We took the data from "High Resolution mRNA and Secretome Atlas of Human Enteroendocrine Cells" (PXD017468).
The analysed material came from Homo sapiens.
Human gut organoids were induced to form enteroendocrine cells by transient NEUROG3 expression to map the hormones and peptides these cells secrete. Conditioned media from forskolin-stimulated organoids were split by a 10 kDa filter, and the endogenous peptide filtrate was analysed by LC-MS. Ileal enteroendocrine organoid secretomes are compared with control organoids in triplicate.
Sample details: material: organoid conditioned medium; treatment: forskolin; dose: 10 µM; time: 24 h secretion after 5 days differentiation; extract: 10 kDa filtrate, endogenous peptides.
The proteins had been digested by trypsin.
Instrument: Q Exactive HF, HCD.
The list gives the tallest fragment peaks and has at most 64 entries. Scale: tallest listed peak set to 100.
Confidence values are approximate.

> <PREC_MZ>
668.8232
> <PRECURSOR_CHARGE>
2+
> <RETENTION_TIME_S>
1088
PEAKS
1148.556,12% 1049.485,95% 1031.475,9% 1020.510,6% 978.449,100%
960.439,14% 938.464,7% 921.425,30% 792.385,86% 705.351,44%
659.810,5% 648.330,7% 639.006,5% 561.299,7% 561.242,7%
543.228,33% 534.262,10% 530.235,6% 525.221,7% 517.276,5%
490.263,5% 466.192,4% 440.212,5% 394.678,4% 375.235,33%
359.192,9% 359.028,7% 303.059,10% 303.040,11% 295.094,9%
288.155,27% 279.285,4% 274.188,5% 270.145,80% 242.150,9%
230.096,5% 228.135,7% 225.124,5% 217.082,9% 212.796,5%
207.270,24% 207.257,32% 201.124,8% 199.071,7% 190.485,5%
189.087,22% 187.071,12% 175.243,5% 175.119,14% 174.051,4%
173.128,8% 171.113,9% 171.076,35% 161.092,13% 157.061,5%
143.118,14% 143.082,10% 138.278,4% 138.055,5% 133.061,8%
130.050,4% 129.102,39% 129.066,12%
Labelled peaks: y1 (175.119) | y2 (274.188) | y3 (375.235) | y4 (490.263) | y5 (561.299) | y6 (648.330) | y7 (705.351) | y8 (792.385) | y9 (921.425) | y10 (978.449) | y11 (1049.485) | y12 (1148.556) | b2 (189.087) | b3 (288.155) | b4 (359.192) | y10-H2O (960.439) | y11-H2O (1031.475) | b2-H2O (171.076) | b3-H2O (270.145) | a2 (161.092) | parent-H2O^2 (659.810) | internal-AG (129.066) | internal-VA-CO (143.118) | internal-VA (171.113) | internal-TV-CO (173.128) | internal-GE (187.071) | internal-ES-H2O (199.071) | internal-TV (201.124) | internal-ES (217.082) | internal-VAG (228.135)
Proposed sequence: STVAGESGSADTVR
How sure: near certain
PTMs: none; Error: +3.9 ppm; Backbone bonds with an ion: 12 of 13; Observed mass: 1335.632 Da; Peptide ends: one end was not made by the enzyme; Stretches of unproven order: S1-T2